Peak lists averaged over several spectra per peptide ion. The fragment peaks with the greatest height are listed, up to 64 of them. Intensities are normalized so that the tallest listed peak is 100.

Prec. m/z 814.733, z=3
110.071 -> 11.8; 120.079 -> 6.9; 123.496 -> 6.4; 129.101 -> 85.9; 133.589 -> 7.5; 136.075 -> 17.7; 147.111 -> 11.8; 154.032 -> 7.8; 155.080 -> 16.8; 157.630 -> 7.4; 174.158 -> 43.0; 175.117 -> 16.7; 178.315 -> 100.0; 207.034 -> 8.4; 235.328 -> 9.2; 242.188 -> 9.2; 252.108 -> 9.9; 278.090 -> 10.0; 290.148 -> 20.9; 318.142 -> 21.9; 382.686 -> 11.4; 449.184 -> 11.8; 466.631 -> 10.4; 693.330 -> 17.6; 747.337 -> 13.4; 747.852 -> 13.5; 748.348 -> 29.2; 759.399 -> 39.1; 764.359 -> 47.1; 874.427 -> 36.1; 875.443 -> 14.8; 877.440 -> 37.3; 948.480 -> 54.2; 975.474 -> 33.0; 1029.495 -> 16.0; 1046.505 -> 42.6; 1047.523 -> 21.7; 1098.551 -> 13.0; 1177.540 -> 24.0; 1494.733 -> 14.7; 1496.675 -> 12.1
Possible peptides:
1. HNIN[Deamidated]VNAIAPGYMATN[Deamidated]NTQQLR: 0.55
2. HNINVN[Deamidated]AIAPGYMATN[Deamidated]NTQQLR: 0.20
3. HN[Deamidated]INVNAIAPGYMATN[Deamidated]NTQQLR: 0.15
The peaks do not settle the modification site.
Organism: Escherichia coli
Assignments under the best match: imm(H) 110.071, imm(Y) 136.075, internal-PG 155.080, y1 175.117, b2 252.108, b5^2 290.148, internal-PGY 318.142, b7^2 382.686, internal-PGYM 449.184, b6 693.330, b7-NH3 747.337, y13^2 747.852, y6 759.399, b7 764.359, y7 874.427, y16^2 875.443, b8 877.440, b9 948.480, y8 975.474, y9-NH3 1029.495, y9 1046.505, y9 iso1 1047.523, y10 1177.540, y13 1494.733

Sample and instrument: The sample under study is from Escherichia coli. MS2 fragmentation method: HCD.